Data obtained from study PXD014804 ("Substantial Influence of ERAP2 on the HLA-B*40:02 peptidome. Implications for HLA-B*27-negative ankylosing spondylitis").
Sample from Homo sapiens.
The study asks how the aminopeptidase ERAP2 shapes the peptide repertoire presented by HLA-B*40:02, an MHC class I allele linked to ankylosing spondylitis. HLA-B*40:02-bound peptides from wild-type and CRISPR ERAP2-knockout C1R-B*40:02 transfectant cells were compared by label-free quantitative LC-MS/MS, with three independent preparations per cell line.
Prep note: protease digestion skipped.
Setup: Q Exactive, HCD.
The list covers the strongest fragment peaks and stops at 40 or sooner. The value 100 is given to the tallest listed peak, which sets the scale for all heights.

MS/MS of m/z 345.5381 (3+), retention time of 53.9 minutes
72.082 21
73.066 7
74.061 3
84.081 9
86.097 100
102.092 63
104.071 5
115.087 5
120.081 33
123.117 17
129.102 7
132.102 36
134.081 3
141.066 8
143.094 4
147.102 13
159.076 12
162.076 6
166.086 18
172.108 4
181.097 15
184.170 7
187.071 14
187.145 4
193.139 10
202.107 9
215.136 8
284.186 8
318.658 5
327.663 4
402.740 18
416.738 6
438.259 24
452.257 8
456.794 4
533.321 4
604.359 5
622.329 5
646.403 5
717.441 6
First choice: GELKHGPLAL
Posterior probability: 0.90
Mods: none
Chemical formula: C47H79N13O13
Mass error: +0.4 ppm
Backbone bonds with an ion: 4 of 9
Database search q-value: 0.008
Order not shown by the fragments: G1-E2, L3-G6, P7-L8
Interpreted peaks:
132.102	y1+
187.071	b2+
622.329	b6+
416.738	b8++
452.257	b9++
159.076	a2+
84.081	Imm-K-NH3
86.097	Imm-L/I